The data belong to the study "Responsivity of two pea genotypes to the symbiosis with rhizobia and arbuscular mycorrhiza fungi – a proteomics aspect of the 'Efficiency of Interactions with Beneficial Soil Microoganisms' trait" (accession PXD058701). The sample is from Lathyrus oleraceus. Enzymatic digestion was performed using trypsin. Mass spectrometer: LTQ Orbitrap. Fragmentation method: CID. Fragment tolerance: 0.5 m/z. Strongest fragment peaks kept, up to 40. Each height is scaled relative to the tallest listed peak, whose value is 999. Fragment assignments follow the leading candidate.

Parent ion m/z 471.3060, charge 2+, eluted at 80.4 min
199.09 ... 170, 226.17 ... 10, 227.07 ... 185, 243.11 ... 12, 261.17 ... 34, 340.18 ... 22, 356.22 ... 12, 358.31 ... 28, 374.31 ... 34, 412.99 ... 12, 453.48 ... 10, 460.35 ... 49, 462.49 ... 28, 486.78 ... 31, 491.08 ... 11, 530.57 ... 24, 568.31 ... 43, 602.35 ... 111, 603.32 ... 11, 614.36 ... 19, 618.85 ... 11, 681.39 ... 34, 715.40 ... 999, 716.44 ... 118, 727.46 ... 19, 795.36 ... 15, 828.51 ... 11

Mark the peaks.
261.17 y2 +NK, 374.31 y3 +I, 602.35 y5 +EV, 715.40 y6 +L, 358.31 y6++, 227.07 b2 +LI, 340.18 b3 +L, 568.31 b5 +EV, 681.39 b6 +I, 199.09 a2, 462.49 prec-H2O++, 603.32 y5 iso1, 716.44 y6 iso1

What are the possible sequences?
1. LILEVINK - 0.99

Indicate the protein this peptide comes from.
Bet v I/Major latex protein domain-containing protein (KIW84_044611, A0A9D5AW54, Pisum sativum), residues 100 to 107; the same sequence is also encoded elsewhere (other genes: 1).